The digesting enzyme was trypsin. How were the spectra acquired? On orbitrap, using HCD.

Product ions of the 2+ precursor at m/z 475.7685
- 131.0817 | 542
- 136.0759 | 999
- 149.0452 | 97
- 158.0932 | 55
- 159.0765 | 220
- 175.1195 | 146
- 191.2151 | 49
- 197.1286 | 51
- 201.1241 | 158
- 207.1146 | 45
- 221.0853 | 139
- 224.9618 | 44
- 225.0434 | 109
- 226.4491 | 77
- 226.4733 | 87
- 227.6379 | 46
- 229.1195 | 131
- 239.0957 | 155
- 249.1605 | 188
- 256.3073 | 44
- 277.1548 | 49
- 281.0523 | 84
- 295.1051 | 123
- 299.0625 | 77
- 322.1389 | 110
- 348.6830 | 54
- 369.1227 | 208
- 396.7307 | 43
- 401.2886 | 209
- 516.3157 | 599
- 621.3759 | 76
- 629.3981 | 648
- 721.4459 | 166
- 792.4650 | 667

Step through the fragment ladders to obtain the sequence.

Precursor (2+) at m/z 475.7685: neutral mass 949.522 Da.

From the C-terminus, the y series, with water plus one proton (19.018) as its origin:
y1 175.1195: +156.1017 = R
y3 401.2886: +226.1691 = maybe L/I + L/I
y4 516.3157: +115.0271 = D
y5 629.3981: +113.0824 = L/I
y6 792.4650: +163.0669 = Y
Step from the last y ion to MH+: 158.06 = tentatively A + S, or G + T, order unknown

b series read N-terminus first; origin at a proton (1.007):
b2 159.0765: +158.0692 = tentatively A + S, or G + T, order unknown
b3 322.1389: +163.0624 = Y

The steps fix [gap 158.0692]YLD[gap 226.1691]R, where a mass stands for residues that they leave open. I and L are not distinguished.

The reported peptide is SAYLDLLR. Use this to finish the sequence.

SA accounts for the 158.0692 gap (calc. 158.069).
LL accounts for the 226.1691 gap (calc. 226.168).
Total: 949.523 Da calculated, 949.522 Da from the precursor.

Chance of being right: 99%
Fragment ions:
| m/z | ion |
|---|---|
| 136.0759 | Y immonium |
| 792.4650 | y6 |
| 629.3981 | y5 |
| 516.3157 | y4 |
| 131.0817 | a2 |
| 159.0765 | b2 |
| 401.2886 | y3 |
| 249.1605 | int. YL-CO |
| 201.1241 | int. LD-CO |
| 175.1195 | y1 |
| 229.1195 | int. LD |
| 322.1389 | b3 |
| 158.0932 | y1-NH3 |
| 277.1548 | int. YL |
| 396.7307 | y6++ |